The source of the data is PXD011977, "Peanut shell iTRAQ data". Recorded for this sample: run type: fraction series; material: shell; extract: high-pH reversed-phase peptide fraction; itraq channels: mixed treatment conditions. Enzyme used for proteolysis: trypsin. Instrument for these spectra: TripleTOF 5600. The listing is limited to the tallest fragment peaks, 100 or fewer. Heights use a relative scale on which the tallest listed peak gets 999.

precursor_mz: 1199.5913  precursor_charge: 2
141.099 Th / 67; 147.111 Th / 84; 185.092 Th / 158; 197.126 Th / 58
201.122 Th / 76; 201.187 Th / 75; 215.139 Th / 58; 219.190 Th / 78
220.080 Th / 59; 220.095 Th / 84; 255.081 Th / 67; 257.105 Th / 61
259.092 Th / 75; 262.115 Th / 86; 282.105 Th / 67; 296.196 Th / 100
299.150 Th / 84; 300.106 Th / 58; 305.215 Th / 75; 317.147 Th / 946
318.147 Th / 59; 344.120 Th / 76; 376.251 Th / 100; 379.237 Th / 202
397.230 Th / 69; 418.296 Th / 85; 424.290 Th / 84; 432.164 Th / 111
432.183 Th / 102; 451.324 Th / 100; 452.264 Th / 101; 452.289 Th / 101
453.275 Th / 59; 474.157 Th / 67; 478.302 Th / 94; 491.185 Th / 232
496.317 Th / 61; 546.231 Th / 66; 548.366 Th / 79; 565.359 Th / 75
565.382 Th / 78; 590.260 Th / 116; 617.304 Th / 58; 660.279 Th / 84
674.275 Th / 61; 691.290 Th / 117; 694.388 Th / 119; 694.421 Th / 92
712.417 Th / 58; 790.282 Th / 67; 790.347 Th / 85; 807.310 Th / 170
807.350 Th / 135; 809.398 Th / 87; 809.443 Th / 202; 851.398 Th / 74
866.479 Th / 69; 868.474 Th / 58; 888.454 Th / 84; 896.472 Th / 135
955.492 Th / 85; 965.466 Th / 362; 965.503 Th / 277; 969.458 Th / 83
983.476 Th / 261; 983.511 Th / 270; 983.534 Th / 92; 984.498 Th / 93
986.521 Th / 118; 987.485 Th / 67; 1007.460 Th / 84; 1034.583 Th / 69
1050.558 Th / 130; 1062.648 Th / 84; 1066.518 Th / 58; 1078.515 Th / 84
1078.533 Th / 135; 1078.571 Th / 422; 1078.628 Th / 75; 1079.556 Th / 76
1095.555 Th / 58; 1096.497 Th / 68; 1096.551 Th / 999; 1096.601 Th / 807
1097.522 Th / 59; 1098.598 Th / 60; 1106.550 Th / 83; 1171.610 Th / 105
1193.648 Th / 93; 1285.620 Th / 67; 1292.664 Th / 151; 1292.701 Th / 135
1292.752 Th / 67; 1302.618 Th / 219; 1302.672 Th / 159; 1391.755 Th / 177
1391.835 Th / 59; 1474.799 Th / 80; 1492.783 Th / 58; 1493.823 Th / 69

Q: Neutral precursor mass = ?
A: 2397.168 Da, from (m/z − 1.00728) × 2.

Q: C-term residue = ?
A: Asparagine, symbol N.

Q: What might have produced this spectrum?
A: (+304.21)-FIEDSSIPVVTVFNNDPSN (prob. 0.99)

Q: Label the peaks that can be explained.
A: 220.095 y2 | 317.147 y3 | 432.183 y4 | 546.231 y5 | 807.350 y7 | 1007.460 y9 | 1302.618 y12 | 452.289 b1 | 565.359 b2 | 694.421 b3 | 809.443 b4 | 896.472 b5 | 983.511 b6 | 1096.601 b7 | 1193.648 b8 | 1292.701 b9 | 1391.755 b10 | 1285.620 y12-NH3 | 965.503 b6-H2O | 1078.571 b7-H2O | 1474.799 b11-H2O | 424.290 a1 | 868.474 a5 | 496.317 int PVVTV | 305.215 whole tag